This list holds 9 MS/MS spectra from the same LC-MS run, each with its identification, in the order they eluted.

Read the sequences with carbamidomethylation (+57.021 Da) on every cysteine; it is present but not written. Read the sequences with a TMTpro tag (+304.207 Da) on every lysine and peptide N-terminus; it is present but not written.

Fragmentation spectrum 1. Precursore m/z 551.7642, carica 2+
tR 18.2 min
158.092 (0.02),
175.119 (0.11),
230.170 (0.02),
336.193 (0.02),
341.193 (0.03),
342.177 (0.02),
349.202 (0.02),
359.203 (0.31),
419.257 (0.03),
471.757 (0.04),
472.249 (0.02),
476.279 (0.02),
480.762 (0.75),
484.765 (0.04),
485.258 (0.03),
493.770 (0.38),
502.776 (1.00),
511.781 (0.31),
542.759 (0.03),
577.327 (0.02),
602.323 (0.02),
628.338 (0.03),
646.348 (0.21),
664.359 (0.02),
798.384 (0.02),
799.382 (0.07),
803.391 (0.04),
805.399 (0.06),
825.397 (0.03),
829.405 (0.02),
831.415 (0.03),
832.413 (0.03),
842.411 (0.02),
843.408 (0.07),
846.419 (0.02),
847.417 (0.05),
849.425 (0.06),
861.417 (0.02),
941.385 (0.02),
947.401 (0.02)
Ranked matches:
#1 NGTS[+79.9663]PSR 0.98
Monoisotopic mass: 1101.5140 Da
Mass error: -0.2 ppm
Taxon: Homo sapiens
Stretches of unproven order: P5-S6
Peak annotations:
- 158.092: y1-NH3
- 175.119: y1
- 341.193: y3-H2O
- 342.177: y3-NH3
- 359.203: y3
- 419.257: b1
- 476.279: b2
- 502.776: precursor-H3PO4^2
- 542.759: precursor-H2O^2
- 577.327: b3
- 646.348: b4-H3PO4

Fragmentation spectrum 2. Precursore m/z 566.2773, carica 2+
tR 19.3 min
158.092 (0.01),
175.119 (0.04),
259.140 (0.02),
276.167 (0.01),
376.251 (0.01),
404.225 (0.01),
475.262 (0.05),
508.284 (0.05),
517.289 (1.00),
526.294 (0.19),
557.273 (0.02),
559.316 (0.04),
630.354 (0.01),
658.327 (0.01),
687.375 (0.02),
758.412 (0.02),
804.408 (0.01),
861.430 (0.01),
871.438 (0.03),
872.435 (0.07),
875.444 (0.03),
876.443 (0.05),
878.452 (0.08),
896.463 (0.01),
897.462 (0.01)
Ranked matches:
#1 ANS[+79.9663]AGATR 0.99
Monoisotopic mass: 1130.5406 Da
Mass error: -0.5 ppm
Taxon: Homo sapiens
Stretches of unproven order: N2-S3, G5-A6
Peak annotations:
- 158.092: y1-NH3
- 175.119: y1
- 259.140: y2-NH3
- 276.167: y2
- 376.251: b1
- 404.225: y4
- 475.262: y5
- 517.289: precursor-H3PO4^2
- 557.273: precursor-H2O^2
- 559.316: b3-H3PO4
- 630.354: b4-H3PO4
- 658.327: y7-H3PO4
- 687.375: b5-H3PO4
- 758.412: b6-H3PO4

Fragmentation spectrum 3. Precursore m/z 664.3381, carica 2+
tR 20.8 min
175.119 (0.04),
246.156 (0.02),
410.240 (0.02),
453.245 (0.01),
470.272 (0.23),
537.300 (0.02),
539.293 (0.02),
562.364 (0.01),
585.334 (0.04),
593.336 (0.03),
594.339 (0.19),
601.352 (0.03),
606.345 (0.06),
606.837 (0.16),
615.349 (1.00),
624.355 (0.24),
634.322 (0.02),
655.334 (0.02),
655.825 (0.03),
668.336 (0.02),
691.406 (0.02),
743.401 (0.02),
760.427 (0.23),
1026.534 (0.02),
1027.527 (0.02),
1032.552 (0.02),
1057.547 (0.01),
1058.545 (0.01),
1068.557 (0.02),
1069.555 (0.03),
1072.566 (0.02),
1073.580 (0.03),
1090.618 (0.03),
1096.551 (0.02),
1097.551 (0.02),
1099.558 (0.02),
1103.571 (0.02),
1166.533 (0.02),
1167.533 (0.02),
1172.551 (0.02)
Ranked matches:
#1 TRES[+79.9663]PPTR 0.99
Monoisotopic mass: 1326.6618 Da
Mass error: -0.1 ppm
Taxon: Homo sapiens
Stretches of unproven order: T1-R2, P5-T7
Peak annotations:
- 175.119: y1
- 453.245: y4-NH3
- 470.272: y4
- 539.293: y5-H3PO4
- 562.364: b2
- 615.349: precursor-H3PO4^2
- 655.334: precursor-H2O^2
- 655.825: precursor-NH3^2
- 668.336: y6-H3PO4
- 691.406: b3
- 760.427: b4-H3PO4

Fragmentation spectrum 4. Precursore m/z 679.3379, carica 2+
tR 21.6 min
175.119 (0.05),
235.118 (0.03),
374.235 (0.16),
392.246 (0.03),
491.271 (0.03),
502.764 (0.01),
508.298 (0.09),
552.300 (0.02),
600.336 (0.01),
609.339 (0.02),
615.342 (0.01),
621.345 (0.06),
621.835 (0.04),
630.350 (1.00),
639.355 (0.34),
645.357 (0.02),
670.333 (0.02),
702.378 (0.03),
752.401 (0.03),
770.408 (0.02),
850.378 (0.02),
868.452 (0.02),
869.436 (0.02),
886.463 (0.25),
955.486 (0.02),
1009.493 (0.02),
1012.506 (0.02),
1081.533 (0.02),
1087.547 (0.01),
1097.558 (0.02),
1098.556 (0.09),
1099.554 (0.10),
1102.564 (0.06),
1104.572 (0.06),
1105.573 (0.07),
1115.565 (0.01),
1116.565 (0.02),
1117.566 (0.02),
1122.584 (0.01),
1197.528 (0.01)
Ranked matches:
#1 S[+79.9663]PSGHPHVR 0.99
Monoisotopic mass: 1356.6624 Da
Mass error: -0.9 ppm
Taxon: Homo sapiens
Stretches of unproven order: P2-S3, P6-V8
Peak annotations:
- 175.119: y1
- 235.118: int(HP)
- 491.271: y4-NH3
- 508.298: y4
- 615.342: b4-H3PO4
- 630.350: precursor-H3PO4^2
- 645.357: y5
- 670.333: precursor-H2O^2
- 702.378: y6
- 752.401: b5-H3PO4
- 850.378: b5
- 868.452: y8-H2O
- 869.436: y8-NH3
- 886.463: y8

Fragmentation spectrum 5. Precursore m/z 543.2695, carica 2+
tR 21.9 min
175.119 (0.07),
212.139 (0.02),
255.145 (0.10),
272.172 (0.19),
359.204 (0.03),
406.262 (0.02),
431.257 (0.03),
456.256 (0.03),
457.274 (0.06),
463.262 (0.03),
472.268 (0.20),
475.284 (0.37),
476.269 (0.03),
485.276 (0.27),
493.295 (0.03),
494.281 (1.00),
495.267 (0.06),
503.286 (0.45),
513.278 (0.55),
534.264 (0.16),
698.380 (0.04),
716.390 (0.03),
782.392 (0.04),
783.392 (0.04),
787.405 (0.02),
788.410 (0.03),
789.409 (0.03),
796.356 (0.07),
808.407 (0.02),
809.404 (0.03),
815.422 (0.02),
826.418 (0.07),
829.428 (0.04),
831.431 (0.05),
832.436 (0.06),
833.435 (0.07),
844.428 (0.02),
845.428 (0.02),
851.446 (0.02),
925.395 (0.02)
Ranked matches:
#1 TS[+79.9663]PGSPR 0.99
Monoisotopic mass: 1084.5239 Da
Mass error: +0.5 ppm
Stretches of unproven order: P3-G4
Peak annotations:
- 175.119: y1
- 255.145: y2-NH3
- 272.172: y2
- 359.204: y3
- 406.262: b1
- 475.284: b2-H3PO4
- 494.281: precursor-H3PO4^2
- 495.267: y5-H2O
- 513.278: y5
- 534.264: precursor-H2O^2
- 716.390: b5-H3PO4
- 796.356: b5-H2O

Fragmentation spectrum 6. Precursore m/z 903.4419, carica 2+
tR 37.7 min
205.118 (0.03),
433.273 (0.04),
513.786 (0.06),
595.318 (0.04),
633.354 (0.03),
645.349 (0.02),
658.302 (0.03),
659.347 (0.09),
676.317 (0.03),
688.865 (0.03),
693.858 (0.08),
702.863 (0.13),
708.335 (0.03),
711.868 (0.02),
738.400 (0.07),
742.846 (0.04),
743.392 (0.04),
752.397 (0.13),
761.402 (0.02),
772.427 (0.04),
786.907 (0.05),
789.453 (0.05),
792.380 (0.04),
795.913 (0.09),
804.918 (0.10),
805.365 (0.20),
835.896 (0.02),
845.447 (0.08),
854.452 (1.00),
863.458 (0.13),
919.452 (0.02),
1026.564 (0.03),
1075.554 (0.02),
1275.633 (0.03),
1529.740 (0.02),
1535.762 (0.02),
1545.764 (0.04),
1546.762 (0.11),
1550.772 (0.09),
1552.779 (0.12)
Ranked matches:
#1 QAERPAS[+79.9663]YQSVSV 0.99
Monoisotopic mass: 1804.8681 Da
Mass error: +0.6 ppm
Taxon: Homo sapiens
Stretches of unproven order: A2-E3, P5-Q9, S10-V11, S12-V13
Peak annotations:
- 205.118: y2
- 433.273: b1
- 513.786: b7-H3PO4^2
- 595.318: b8-H3PO4^2
- 633.354: b3
- 659.347: b9-H3PO4^2
- 702.863: b10-H3PO4^2
- 708.335: b9^2
- 742.846: b10-H2O^2
- 752.397: b11-H3PO4^2
- 772.427: b4-NH3
- 789.453: b4
- 792.380: b11-H2O^2
- 795.913: b12-H3PO4^2
- 835.896: b12-H2O^2
- 854.452: precursor-H3PO4^2
- 919.452: y9-H3PO4
- 1026.564: b7-H3PO4
- 1075.554: y10-H3PO4
- 1275.633: y12-H3PO4

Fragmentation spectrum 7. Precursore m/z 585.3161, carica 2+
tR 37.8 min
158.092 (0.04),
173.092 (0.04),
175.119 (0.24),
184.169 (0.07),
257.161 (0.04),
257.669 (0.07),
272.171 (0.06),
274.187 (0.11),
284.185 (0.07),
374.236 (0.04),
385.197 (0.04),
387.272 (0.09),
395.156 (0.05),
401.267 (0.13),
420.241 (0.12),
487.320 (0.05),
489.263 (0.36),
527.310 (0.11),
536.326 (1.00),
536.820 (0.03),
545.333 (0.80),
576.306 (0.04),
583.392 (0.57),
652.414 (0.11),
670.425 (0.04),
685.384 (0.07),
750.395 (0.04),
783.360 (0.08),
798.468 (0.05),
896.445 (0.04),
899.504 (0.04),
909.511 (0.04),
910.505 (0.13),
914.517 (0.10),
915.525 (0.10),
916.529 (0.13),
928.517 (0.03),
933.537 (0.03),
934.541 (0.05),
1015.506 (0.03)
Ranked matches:
#1 DS[+79.9663]PVIVR 0.99
Monoisotopic mass: 1168.6178 Da
Mass error: -0.1 ppm
Taxon: Homo sapiens
Stretches of unproven order: P3-V4
Peak annotations:
- 158.092: y1-NH3
- 175.119: y1
- 257.161: y2-NH3
- 274.187: y2
- 387.272: y3
- 420.241: b1
- 489.263: b2-H3PO4
- 536.326: precursor-H3PO4^2
- 576.306: precursor-H2O^2
- 583.392: y5
- 652.414: y6-H3PO4
- 685.384: b4-H3PO4
- 750.395: y6
- 783.360: b4
- 798.468: b5-H3PO4
- 896.445: b5

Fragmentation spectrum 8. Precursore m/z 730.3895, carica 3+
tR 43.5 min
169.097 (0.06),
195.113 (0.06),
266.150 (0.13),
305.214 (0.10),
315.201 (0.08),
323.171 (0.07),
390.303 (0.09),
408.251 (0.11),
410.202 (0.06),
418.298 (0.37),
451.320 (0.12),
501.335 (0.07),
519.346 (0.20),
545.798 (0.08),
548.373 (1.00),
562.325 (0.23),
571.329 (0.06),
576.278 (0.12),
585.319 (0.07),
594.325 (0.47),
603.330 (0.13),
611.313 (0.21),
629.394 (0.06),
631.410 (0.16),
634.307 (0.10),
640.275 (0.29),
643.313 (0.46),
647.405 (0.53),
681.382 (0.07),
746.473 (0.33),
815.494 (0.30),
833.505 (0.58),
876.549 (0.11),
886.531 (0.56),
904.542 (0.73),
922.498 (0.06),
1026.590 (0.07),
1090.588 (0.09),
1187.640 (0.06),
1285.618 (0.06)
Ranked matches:
#1 ITQVSAPPAGSM[+15.9949]T[+79.9663]PK 0.95
#2 ITQVSAPPAGS[+79.9663]M[+15.9949]TPK 0.05
Too few site-determining ions to place the modification firmly.
Monoisotopic mass: 2188.1460 Da
Mass error: +0.3 ppm
Taxon: Homo sapiens
Stretches of unproven order: P7-T13
Peak annotations (best match):
- 169.097: int(AP)
- 195.113: int(PP)
- 266.150: int(APP)
- 305.214: whole tag
- 323.171: int(PPAG)
- 390.303: a1
- 410.202: int(PPAGS)
- 418.298: b1
- 451.320: y1
- 501.335: b2-H2O
- 519.346: b2
- 545.798: y8-H3PO4^2
- 548.373: y2
- 594.325: y9-H3PO4^2
- 611.313: y9-CH4SO^2
- 629.394: b3-H2O
- 631.410: y3-H3PO4
- 634.307: y9-H2O^2
- 643.313: y9^2
- 647.405: b3
- 746.473: b4
- 815.494: b5-H2O
- 833.505: b5
- 876.549: a6
- 886.531: b6-H2O
- 904.542: b6
- 922.498: y6-H3PO4
- 1090.588: y8-H3PO4
- 1187.640: y9-H3PO4
- 1285.618: y9

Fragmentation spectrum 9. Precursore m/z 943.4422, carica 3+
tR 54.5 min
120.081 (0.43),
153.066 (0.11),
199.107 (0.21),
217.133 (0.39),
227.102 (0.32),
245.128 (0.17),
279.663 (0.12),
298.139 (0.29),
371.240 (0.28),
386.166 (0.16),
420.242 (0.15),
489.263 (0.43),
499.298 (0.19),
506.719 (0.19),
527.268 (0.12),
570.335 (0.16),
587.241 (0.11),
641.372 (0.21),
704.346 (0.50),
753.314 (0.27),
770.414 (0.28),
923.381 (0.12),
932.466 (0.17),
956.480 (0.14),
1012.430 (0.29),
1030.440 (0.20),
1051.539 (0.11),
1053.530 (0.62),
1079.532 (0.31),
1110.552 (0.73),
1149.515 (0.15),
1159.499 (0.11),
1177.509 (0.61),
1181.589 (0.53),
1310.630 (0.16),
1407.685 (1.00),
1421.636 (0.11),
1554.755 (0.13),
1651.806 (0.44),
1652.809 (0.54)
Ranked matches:
#1 DS[+79.9663]PSSTAFPFPEAGPGEEAAGAPVR 0.99
Monoisotopic mass: 2827.3027 Da
Mass error: +0.7 ppm
Taxon: Homo sapiens
Stretches of unproven order: P3-A7, G16-E17, G21-A22, P23-R25
Peak annotations:
- 120.081: immonium F
- 199.107: int(PE-CO)
- 217.133: int(FP-CO)
- 227.102: int(PE)
- 245.128: int(FP)
- 298.139: int(PEA)
- 371.240: y3
- 420.242: b1
- 489.263: b2-H3PO4
- 499.298: y5
- 527.268: y11^2
- 570.335: y6
- 587.241: b2
- 641.372: y7
- 704.346: y15^2
- 753.314: b4-H2O
- 770.414: y8
- 932.466: b7-H3PO4
- 956.480: y10
- 1012.430: b7-H2O
- 1030.440: b7
- 1053.530: y11
- 1079.532: b8-H3PO4
- 1110.552: y12
- 1149.515: a8
- 1159.499: b8-H2O
- 1177.509: b8
- 1181.589: y13
- 1310.630: y14
- 1407.685: y15
- 1421.636: b10
- 1554.755: y16
- 1651.806: y17
- 1652.809: y17+i

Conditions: Source organism: Homo sapiens. The study builds a human iPSC-derived sensory neuron model of paclitaxel-induced axon degeneration and screens kinase inhibitors for neuroprotection, identifying STE20 kinases (MAP4K4, MINK1, TNIK) as targets. This dataset holds the 24 high-pH reversed-phase fractions of one TMTpro 18plex phosphoproteome multiplex, in which the compared conditions are mixed within each run. Experimental condition: run type: fraction series; extract: Fe-NTA phosphopeptide enrichment; fraction: 19. Enzyme used for proteolysis: trypsin. Fragment spectra were generated by HCD and measured on Orbitrap Ascend.